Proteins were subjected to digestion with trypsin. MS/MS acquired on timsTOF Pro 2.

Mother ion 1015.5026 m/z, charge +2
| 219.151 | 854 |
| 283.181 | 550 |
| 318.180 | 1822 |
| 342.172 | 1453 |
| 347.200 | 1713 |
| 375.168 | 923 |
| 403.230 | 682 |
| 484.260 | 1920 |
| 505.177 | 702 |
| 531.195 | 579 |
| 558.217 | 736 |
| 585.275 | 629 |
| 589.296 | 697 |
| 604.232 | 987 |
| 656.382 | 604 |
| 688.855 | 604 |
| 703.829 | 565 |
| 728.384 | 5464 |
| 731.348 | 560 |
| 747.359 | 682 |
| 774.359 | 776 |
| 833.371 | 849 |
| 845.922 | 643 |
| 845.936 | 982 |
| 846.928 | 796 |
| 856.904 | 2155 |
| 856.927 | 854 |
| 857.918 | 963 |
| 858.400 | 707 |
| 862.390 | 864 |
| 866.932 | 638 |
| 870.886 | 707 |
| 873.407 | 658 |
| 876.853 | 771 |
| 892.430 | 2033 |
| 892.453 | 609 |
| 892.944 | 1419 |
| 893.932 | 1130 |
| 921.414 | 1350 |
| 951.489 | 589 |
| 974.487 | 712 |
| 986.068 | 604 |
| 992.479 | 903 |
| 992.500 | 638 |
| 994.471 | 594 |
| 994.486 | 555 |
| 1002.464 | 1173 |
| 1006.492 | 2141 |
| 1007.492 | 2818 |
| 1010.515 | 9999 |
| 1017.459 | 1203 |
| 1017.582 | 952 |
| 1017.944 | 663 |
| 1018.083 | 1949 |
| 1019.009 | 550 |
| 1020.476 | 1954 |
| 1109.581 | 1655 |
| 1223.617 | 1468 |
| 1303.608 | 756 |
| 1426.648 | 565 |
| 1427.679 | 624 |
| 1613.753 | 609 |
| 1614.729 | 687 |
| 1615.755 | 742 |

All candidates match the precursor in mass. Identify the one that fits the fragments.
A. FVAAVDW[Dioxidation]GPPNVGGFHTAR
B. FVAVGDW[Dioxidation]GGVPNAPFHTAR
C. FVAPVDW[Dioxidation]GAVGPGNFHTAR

B, peptide FVAVGDW[Dioxidation]GGVPNAPFHTAR. Match counts for b and y ions: 6 for A, 13 for B and 6 for C.

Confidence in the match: probable, 90%
Matched peaks:
- 1010.52: y9
- 728.38: y6
- 856.90: y16 2+
- 1006.49: prec-H2O 2+
- 892.43: y17 2+
- 1020.48: b10
- 484.26: y4
- 318.18: b3
- 347.20: y3
- 1109.58: y10
- 1223.62: y12
- 921.41: b9
- 1002.46: b10-H2O
- 992.48: a10
- 219.15: a2
- 589.30: b6
- 992.50: y9-H2O
- 1613.75: y15